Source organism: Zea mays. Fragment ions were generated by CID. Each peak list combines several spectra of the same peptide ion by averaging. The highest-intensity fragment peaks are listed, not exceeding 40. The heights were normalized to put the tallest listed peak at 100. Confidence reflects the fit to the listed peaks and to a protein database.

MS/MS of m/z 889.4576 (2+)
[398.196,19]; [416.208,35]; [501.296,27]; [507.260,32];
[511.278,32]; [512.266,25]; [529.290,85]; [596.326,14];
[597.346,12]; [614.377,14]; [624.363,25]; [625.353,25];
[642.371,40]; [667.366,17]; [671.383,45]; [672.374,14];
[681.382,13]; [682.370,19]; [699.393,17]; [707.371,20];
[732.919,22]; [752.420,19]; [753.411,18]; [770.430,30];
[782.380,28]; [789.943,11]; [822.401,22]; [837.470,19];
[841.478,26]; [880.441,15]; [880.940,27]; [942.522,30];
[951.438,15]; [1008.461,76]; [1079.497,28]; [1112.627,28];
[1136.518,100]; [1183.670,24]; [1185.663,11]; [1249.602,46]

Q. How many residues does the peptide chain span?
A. The peptide has 17 residues.

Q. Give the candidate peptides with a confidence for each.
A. TISNILGAGEDSLGFQR
Assignment confidence: almost certain, 99%

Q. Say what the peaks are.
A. 398.20 = b4-H2O, 416.21 = b4, 501.30 = a5, 507.26 = y4, 511.28 = b5-H2O, 512.27 = b5-NH3, 529.29 = b5, 614.38 = a6, 624.36 = b6-H2O, 642.37 = b6, 681.38 = b7-H2O, 682.37 = b7-NH3, 699.39 = b7, 707.37 = y6, 752.42 = b8-H2O, 753.41 = b8-H2O isotope, 770.43 = b8, 782.38 = y15^2, 822.40 = y7, 880.44 = parent-H2O^2, 880.94 = parent-NH3^2, 951.44 = y8, 1008.46 = y9, 1079.50 = y10, 1136.52 = y11, 1249.60 = y12

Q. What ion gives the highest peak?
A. The peak at m/z 1136.518 belongs to y11, i.e. the last 11 residues (GAGEDSLGFQR), charge 1+.

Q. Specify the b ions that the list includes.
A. b4, b5, b6, b7 and b8.